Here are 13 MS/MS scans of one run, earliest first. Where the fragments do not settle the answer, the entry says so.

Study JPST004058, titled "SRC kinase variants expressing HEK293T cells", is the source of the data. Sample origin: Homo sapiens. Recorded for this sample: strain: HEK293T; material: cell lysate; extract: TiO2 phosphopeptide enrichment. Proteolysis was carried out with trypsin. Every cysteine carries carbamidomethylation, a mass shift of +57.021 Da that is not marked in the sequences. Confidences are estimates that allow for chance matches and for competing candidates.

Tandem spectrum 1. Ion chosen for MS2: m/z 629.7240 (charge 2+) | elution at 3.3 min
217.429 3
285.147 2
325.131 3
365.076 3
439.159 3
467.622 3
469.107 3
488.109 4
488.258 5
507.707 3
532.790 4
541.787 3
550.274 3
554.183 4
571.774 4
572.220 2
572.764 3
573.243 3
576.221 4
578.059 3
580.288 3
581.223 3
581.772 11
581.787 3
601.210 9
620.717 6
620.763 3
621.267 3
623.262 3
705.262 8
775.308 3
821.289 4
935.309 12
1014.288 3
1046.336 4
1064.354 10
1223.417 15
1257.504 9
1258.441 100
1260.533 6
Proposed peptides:
1. GHEDDSY[+79.9663]EAR (prob. 0.98)
Mods: phosphorylation on Y7
Theoretical neutral mass: 1257.4299 Da
Matched intensity: 55%
Bond coverage: 5 of 9
From protein: Activity-dependent neuroprotector homeobox protein (ADNP, Q9H2P0)
Neutral mass: 1257.433 Da
Peak labels:
1258.441  parent
935.309  y7
1064.354  y8
601.210  y9^2
705.262  y5
620.717  parent-18^2
1046.336  y8-18
554.183  b5
439.159  b4

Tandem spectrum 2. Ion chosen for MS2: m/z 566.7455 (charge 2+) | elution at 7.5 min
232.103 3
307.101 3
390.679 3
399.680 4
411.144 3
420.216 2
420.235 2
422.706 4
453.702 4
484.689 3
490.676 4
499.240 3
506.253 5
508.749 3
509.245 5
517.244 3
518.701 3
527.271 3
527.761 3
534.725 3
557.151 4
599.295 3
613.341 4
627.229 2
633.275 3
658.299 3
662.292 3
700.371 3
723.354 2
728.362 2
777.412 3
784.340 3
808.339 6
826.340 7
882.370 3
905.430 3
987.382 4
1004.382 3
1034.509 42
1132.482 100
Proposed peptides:
1. S[+79.9663]RSSQSICK (prob. 0.55)
2. SRS[+79.9663]SQSICK (prob. 0.20)
3. SRSS[+79.9663]QSICK (prob. 0.10)
Positional isomers that this scan does not fully resolve.
From protein: Potassium voltage-gated channel subfamily KQT member 5 (KCNQ5, Q9NR82)
Neutral mass: 1131.476 Da
Peak labels (first sequence):
1132.482  parent
826.340  b7
808.339  b7-18
484.689  b8-18^2
411.144  b3
420.235  y3
728.362  b7-98

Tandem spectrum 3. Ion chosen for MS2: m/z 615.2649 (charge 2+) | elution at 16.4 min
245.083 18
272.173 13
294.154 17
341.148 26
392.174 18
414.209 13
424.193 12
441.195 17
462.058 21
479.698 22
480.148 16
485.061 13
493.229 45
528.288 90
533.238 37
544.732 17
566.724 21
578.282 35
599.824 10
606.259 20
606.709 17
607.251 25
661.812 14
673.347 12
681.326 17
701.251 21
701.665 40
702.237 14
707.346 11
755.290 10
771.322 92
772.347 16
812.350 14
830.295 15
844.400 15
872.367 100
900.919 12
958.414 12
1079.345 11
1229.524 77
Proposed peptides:
1. EDITY[+79.9663]QQPR (prob. 0.99)
Mods: phosphorylation on Y5
Theoretical neutral mass: 1228.5125 Da
Matched intensity: 47%
Bond coverage: 6 of 8
From protein: Alpha-ketoglutarate-dependent dioxygenase alkB homolog 3 (ALKBH3, Q96Q83)
Neutral mass: 1228.515 Da
Peak labels:
872.367  y6
771.322  y5
528.288  y4
1229.524  parent
493.229  y7^2
606.259  parent-18^2
441.195  b4-18
830.295  b6
702.237  b5
272.173  y2

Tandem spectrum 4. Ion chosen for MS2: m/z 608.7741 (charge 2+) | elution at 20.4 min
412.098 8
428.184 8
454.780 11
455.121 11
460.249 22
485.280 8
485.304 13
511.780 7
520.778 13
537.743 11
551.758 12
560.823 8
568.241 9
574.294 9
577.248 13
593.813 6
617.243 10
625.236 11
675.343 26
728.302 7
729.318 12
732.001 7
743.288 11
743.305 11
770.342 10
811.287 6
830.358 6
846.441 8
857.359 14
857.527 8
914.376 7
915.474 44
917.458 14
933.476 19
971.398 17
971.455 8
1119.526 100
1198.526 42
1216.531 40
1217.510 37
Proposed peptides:
1. RQSLY[+79.9663]ENQV (prob. 0.90)
Mods: phosphorylation on Y5
Theoretical neutral mass: 1215.5285 Da
Matched intensity: 14%
Bond coverage: 4 of 8
From protein: Uncharacterized protein KIAA1671 (KIAA1671, Q9BY89)
Neutral mass: 1215.534 Da
Peak labels:
1216.531  parent
971.398  b7
857.359  b6
485.280  b4
728.302  b5
914.376  y7-18

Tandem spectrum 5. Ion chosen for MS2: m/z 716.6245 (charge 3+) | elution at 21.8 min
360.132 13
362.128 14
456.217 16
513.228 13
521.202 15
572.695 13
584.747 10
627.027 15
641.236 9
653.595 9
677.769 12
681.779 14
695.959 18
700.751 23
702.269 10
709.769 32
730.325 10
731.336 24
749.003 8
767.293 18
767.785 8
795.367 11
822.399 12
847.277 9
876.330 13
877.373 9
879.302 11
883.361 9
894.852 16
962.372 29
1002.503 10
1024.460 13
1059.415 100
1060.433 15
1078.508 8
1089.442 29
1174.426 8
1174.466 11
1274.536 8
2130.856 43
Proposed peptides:
1. KDEELDPM[+15.9949]DPSSY[+79.9663]SDAPR (prob. 0.90)
Mods: oxidation on M8 and phosphorylation on Y13
Theoretical neutral mass: 2146.8402 Da
Matched intensity: 36%
Bond coverage: 3 of 17
From protein: Polyglutamine-binding protein 1 (PQBP1, O60828)
Neutral mass: 2146.852 Da
Peak labels:
1059.415  y9
709.769  y12^2
962.372  y8
1089.442  b9
521.202  y9-18^2
677.769  y12-64^2
584.747  b10-18^2
730.325  b6

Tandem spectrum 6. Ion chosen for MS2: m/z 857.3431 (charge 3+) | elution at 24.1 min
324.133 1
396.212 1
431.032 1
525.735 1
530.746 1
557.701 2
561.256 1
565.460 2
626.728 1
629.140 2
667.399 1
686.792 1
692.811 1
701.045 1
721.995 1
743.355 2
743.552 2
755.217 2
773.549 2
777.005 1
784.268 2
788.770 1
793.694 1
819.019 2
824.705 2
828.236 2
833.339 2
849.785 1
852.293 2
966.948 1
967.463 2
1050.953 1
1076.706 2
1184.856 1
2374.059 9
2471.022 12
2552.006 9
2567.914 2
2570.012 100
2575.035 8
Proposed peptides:
1. S[+79.9663]SESS[+79.9663]PNHSLHNEVADDSQLEK (prob. 0.20)
2. SS[+79.9663]ESS[+79.9663]PNHSLHNEVADDSQLEK (prob. 0.10)
3. SSES[+79.9663]S[+79.9663]PNHSLHNEVADDSQLEK (prob. 0.10)
4. S[+79.9663]SES[+79.9663]SPNHSLHNEVADDSQLEK (prob. 0.05)
Positional isomers that this scan does not fully resolve.
Neutral mass: 2569.007 Da
Peak labels (first sequence):
2570.012  parent
966.948  y17^2
692.811  y12^2

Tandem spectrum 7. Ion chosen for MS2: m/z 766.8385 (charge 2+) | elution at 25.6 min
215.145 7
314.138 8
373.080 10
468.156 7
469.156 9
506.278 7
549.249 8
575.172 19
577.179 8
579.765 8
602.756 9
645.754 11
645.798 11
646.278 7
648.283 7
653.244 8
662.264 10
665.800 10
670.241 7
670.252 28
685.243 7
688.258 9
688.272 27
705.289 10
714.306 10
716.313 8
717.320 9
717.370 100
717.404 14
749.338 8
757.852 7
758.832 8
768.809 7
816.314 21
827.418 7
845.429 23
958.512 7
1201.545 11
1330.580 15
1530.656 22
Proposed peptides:
1. TTEY[+79.9663]LQPNPAYR (prob. 0.99)
Mods: phosphorylation on Y4
Theoretical neutral mass: 1531.6708 Da
Matched intensity: 53%
Bond coverage: 7 of 11
From protein: Endophilin-A3 (SH3GL3, Q99963)
Neutral mass: 1531.662 Da
Peak labels:
717.370  y6
670.252  b5-18
845.429  y7
816.314  b6
575.172  b4
1330.580  y10
1201.545  y9
665.800  y10^2
373.080  int(EY[+79.9663])
688.258  b5
716.313  y11^2
314.138  b3-18
506.278  y4
958.512  y8
757.852  parent-18^2

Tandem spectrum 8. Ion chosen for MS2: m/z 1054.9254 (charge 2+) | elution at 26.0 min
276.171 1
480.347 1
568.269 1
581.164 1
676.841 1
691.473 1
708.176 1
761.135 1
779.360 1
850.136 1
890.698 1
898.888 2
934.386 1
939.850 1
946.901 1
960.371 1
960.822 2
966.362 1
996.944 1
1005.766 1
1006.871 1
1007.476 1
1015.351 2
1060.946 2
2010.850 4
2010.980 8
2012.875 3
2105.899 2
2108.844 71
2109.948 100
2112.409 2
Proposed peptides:
1. LRPIS[+79.9663]DDSESIEES[+79.9663]DTR (prob. 0.15)
2. LRPISDDS[+79.9663]ESIEES[+79.9663]DTR (prob. 0.10)
3. LRPIS[+79.9663]DDSES[+79.9663]IEESDTR (prob. 0.10)
4. LRPISDDSES[+79.9663]IEES[+79.9663]DTR (prob. 0.05)
Positional isomers that this scan does not fully resolve.
Neutral mass: 2107.836 Da
Peak labels (first sequence):
2108.844  parent
276.171  y2

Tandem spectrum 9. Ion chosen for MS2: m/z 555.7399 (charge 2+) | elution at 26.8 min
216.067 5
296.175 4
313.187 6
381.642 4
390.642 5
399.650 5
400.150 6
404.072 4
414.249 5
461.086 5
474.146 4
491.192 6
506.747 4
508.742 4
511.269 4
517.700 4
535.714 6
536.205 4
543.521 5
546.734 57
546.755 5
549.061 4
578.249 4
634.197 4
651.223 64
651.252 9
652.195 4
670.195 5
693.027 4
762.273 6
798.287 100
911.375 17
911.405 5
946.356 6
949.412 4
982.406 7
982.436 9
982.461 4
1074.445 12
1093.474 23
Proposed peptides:
1. QAIFCY[+79.9663]TK (prob. 0.99)
Mods: phosphorylation on Y6
Theoretical neutral mass: 1109.4617 Da
Matched intensity: 63%
Bond coverage: 5 of 7
From protein: General transcription factor 3C polypeptide 3 (GTF3C3, Q9Y5Q9)
Neutral mass: 1109.465 Da
Peak labels:
798.287  y5
651.223  y4
546.734  parent-18^2
911.375  y6
982.406  y7
491.192  y3
946.356  b7-18
313.187  b3
399.650  y5^2
390.642  y5-18^2
506.747  parent-98^2
634.197  y4-17

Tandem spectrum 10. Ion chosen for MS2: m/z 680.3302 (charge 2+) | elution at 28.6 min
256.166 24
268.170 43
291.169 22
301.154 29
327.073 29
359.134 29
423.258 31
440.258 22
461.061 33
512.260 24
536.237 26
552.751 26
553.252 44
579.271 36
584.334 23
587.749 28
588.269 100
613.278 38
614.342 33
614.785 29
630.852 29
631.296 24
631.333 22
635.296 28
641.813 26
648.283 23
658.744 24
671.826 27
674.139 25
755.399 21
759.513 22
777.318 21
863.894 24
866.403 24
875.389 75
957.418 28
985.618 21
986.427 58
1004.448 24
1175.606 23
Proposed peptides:
1. LAATQVEY[+79.9663]ISGK (prob. 0.85)
Mods: phosphorylation on Y8
Theoretical neutral mass: 1358.6483 Da
Matched intensity: 33%
Bond coverage: 5 of 11
From protein: U6 snRNA (guanine-N(2))-methyltransferase THUMPD2 (THUMPD2, Q9BTF0)
Neutral mass: 1358.646 Da
Peak labels:
588.269  y10^2
875.389  y7
986.427  y8-17
579.271  y10-18^2
614.785  y11-18^2
552.751  y9^2
256.166  b3
584.334  b6
631.333  parent-98^2
291.169  y3

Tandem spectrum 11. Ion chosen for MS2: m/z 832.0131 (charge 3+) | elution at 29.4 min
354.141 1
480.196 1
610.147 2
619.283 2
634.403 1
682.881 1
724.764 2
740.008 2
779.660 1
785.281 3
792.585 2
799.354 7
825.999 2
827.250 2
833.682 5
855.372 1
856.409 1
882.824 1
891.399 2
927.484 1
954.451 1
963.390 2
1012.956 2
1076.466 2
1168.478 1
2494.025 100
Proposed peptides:
1. TGSGS[+79.9663]PFAGNSPAREGEQDAAS[+79.9663]LK (prob. 0.25)
2. TGSGS[+79.9663]PFAGNS[+79.9663]PAREGEQDAASLK (prob. 0.20)
3. TGS[+79.9663]GSPFAGNSPAREGEQDAAS[+79.9663]LK (prob. 0.05)
4. TGS[+79.9663]GSPFAGNS[+79.9663]PAREGEQDAASLK (prob. 0.05)
Positional isomers that this scan does not fully resolve.
Neutral mass: 2493.017 Da
Peak labels (first sequence):
2494.025  parent
799.354  parent-98^3
785.281  b8
825.999  parent-18^3
1012.956  y19^2
963.390  b19^2
855.372  y16^2
1168.478  y22^2

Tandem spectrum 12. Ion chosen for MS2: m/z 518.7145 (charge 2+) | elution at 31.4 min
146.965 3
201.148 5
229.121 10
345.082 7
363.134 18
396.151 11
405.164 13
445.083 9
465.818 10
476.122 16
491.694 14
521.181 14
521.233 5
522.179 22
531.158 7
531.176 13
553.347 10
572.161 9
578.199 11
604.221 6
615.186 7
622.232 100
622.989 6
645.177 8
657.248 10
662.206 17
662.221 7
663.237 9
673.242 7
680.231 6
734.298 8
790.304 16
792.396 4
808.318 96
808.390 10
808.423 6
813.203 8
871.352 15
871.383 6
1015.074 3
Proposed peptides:
1. EVWTY[+79.9663]MK (prob. 0.95)
Mods: phosphorylation on Y5
Theoretical neutral mass: 1035.4137 Da
Matched intensity: 52%
Bond coverage: 3 of 6
From protein: Zinc finger CCCH domain-containing protein 7A (ZC3H7A, Q8IWR0)
Neutral mass: 1035.414 Da
Peak labels:
622.232  y4
808.318  y5
662.206  int(WTY[+79.9663]M)
790.304  y5-18
476.122  int(TY[+79.9663]M)
521.181  y3
396.151  y5-17^2
229.121  b2
345.082  int(TY[+79.9663])
604.221  y4-18

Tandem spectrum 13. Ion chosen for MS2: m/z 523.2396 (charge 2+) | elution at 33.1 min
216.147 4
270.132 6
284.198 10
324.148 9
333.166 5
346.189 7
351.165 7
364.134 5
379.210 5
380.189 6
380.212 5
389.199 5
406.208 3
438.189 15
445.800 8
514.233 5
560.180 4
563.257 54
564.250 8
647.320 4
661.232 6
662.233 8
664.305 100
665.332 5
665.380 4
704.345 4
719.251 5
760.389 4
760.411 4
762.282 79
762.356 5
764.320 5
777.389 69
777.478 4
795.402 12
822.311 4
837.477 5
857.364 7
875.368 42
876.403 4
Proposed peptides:
1. GIITDS[+79.9663]FGR (prob. 0.50)
2. GILTDS[+79.9663]FGR (prob. 0.50)
Leucine and isoleucine cannot be told apart here.
Neutral mass: 1044.465 Da
Peak labels (first sequence):
664.305  y6-98
762.282  y6
777.389  y7-98
563.257  y5-98
875.368  y7
438.189  y7^2
284.198  b3
857.364  y7-18
661.232  y5
389.199  y7-98^2
514.233  parent-18^2
379.210  y3